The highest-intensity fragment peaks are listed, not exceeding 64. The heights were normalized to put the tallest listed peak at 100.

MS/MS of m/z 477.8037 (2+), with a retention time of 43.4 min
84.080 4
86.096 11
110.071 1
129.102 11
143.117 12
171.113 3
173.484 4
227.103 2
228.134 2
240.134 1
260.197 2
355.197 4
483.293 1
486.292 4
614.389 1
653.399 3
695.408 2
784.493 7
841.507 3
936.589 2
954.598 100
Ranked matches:
  GLGLKPEKL, 0.99
Modified residues: none | Elemental formula: C44H79N11O12 | Monoisotopic mass: 953.5910 Da | Explained intensity: 85% | Protein: Lysophosphatidylcholine acyltransferase 1 (LPCAT1, Q8NF37) | Observed mass: 953.593 Da
Peak identities: 84.080 is imm(K-17) | 86.096 is imm(L/I) | 143.117 is a2 | 171.113 is b2 | 228.134 is b3 | 260.197 is y2 | 355.197 is internal KPE | 483.293 is internal KPEK | 486.292 is y4 | 614.389 is y5 | 695.408 is b7 | 784.493 is y7 | 954.598 is p

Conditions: Sample origin: Homo sapiens. Sample conditions: run type: fraction series; strain: SK-N-MC expressing HLA-A*02:01; material: cells; health: Ewing sarcoma; treatment: untreated; extract: HLA class I peptides (bb7.2 immunoprecipitation); fraction: 9. Was there a digestion step? No, the peptides were measured without protease treatment. Measurements were performed with Orbitrap Fusion as the instrument.